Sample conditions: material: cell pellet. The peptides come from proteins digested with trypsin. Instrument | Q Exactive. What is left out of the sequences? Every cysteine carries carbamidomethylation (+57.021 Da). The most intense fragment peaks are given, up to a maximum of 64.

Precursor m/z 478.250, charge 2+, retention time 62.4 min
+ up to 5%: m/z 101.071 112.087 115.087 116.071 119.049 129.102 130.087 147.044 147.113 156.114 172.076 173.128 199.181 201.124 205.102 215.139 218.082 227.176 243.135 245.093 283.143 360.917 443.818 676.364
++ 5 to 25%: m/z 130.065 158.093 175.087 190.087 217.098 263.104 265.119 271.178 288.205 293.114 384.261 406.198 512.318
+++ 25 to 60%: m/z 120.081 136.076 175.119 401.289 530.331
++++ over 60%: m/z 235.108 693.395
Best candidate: DFYELLR (0.99)
Modified residues: none
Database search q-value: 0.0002
Protein: Uncharacterized protein (HMPREF9195_01478, A0AA87NQQ0)
Order not fixed by the main ion series: D1-F2
Labelled peaks: 112.087 -> Imm-R-NH3, 120.081 -> Imm-F, 136.076 -> Imm-Y, 158.093 -> y1-NH3+, 175.119 -> y1+, 199.181 -> internal-LL-CO, 215.139 -> internal-EL-CO, 227.176 -> internal-LL, 235.108 -> a2+, 243.135 -> internal-EL, 245.093 -> b2-H2O+, 263.104 -> b2+, 265.119 -> internal-YE-CO, 271.178 -> y2-NH3+, 288.205 -> y2+, 293.114 -> internal-YE, 384.261 -> y3-NH3+, 401.289 -> y3+, 406.198 -> internal-YEL, 512.318 -> y4-H2O+, 530.331 -> y4+, 676.364 -> y5-NH3+, 693.395 -> y5+